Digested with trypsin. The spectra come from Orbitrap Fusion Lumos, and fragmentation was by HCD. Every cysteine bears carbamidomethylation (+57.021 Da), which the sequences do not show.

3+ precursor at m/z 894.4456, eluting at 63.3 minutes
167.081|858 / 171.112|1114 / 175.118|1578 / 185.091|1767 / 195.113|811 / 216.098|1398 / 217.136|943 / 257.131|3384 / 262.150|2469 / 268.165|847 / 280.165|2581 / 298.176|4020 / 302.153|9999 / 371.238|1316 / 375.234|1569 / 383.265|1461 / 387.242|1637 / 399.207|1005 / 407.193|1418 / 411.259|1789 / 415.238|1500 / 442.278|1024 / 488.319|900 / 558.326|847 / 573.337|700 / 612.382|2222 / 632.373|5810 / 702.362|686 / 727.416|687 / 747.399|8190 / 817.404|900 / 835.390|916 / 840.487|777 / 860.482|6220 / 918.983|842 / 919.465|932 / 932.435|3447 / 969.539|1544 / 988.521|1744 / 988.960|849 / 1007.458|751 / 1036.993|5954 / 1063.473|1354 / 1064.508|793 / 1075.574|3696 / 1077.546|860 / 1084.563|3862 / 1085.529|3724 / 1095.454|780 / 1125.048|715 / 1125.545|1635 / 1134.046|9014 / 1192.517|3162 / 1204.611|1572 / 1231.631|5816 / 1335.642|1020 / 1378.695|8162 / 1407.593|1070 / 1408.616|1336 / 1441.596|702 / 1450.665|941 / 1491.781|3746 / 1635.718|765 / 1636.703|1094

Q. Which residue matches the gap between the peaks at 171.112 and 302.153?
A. Gap of 131.041 observed, consistent with residue mass 131.040 for methionine (M).

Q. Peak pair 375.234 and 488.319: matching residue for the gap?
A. Between the peaks lies a gap of 113.085, matching leucine or isoleucine (L/I), for which the residue mass is 113.084.

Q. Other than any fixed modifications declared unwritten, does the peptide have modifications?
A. No, none.

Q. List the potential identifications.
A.
- GLMLPPPPALEDDMESQLDGSLISR [99%]

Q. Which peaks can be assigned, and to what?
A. 171.11 -> b2; 175.12 -> y1; 195.11 -> internal-PP; 216.10 -> internal-SQ; 262.15 -> y2; 302.15 -> b3; 375.23 -> y3; 387.24 -> a4; 415.24 -> b4; 488.32 -> y4; 558.33 -> y5-NH3; 573.34 -> internal-PPPPAL; 632.37 -> y6; 747.40 -> y7; 860.48 -> y8; 1036.99 -> y19++; 1075.57 -> y10; 1085.53 -> y20++; 1125.05 -> y21-H2O++; 1125.55 -> y21-H2O++ isotope; 1134.05 -> y21++; 1204.61 -> y11; 1231.63 -> b12; 1335.64 -> y12; 1450.67 -> y13

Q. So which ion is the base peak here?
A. Peak at m/z 302.153, assigned b3: the first 3 residues (GLM), charge 1+.

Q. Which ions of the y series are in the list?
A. y1, y2, y3, y4, y6, y7, y8, y10, y11, y12, y13, y19, y20 and y21.

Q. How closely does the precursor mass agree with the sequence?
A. Taking 894.4435 as the calculated m/z, the error equals +2.3 ppm.

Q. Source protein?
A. Isoform Alpha of Nectin-2 (NECTIN2, Q92692-2), residues 450 to 474.